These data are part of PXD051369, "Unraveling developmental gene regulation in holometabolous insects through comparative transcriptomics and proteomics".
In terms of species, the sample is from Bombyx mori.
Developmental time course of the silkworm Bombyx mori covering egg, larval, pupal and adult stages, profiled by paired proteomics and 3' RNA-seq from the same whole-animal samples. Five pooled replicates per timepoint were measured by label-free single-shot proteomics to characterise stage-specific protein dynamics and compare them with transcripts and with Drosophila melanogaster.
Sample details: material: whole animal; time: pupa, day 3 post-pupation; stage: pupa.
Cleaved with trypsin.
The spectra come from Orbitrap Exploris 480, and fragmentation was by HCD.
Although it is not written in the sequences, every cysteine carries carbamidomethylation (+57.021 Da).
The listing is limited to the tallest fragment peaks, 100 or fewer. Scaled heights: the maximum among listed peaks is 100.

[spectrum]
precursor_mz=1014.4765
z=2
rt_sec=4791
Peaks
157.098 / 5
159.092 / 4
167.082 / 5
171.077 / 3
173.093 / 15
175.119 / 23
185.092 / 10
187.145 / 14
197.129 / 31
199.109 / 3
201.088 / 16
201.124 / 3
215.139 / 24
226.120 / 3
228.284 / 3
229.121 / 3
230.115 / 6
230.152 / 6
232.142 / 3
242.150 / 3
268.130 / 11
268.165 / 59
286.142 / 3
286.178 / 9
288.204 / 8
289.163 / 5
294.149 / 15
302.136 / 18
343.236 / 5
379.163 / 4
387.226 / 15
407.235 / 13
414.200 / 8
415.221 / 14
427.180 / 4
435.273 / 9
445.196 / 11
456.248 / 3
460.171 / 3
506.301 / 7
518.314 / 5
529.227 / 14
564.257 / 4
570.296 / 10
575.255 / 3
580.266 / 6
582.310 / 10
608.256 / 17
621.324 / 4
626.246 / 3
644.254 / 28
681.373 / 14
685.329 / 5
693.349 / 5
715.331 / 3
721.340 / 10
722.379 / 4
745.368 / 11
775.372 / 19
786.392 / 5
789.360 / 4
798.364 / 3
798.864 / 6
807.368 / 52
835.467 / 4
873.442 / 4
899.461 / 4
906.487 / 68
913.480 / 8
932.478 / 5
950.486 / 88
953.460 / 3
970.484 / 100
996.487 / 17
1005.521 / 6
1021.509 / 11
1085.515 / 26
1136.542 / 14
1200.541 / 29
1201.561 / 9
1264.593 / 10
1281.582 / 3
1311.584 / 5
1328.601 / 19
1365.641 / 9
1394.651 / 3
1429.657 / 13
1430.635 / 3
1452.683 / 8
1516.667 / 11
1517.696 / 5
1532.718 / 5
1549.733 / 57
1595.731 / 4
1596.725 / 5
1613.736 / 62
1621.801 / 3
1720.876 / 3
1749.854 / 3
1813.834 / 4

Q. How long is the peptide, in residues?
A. 17 residues in total.

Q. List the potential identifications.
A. ITAEPSTQDDPQYM[Oxidation]FLR
Conf.: 99%
Other contenders: nothing close

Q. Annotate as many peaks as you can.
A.
157.098 → internal PS-CO
167.082 → internal PS-H2O
173.093 → internal TA
175.119 → y1
185.092 → internal PS
187.145 → a2
197.129 → b2-H2O
201.088 → internal AE
215.139 → b2
226.120 → internal PQ
230.115 → internal TQ
268.130 → internal PST-H2O
268.165 → b3-H2O
286.142 → internal PST
286.178 → b3
288.204 → y2
302.136 → internal TAE
387.226 → a4
414.200 → internal PSTQ
415.221 → b4
435.273 → y3
460.171 → internal TQDD
518.314 → y4-CH4SO
529.227 → internal PSTQD
582.310 → y4
644.254 → internal PSTQDD
681.373 → y5-CH4SO
715.331 → y11 2+
745.368 → y5
775.372 → y13-CH4SO 2+
798.364 → y13-H2O 2+
798.864 → y13-NH3 2+
807.368 → y13 2+
873.442 → y6
906.487 → y7-CH4SO
953.460 → y7-NH3
970.484 → y7
1021.509 → y8-CH4SO
1085.515 → y8
1136.542 → y9-CH4SO
1200.541 → y9
1264.593 → y10-CH4SO
1311.584 → y10-NH3
1328.601 → y10
1365.641 → y11-CH4SO
1429.657 → y11
1452.683 → y12-CH4SO
1516.667 → y12
1549.733 → y13-CH4SO
1595.731 → y13-H2O
1596.725 → y13-NH3
1613.736 → y13
1813.834 → y15

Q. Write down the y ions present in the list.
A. y1, y2, y3, y4, y5, y6, y7, y8, y9, y10, y11, y12, y13 and y15.

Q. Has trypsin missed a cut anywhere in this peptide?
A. None.

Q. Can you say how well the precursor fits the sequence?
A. The calculated m/z is 1014.4726, so the error is +3.9 ppm.

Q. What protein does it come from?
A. Spectrin beta chain (A0A8R2R021), residues 1125 to 1141; the same sequence is also encoded elsewhere (other genes: 10).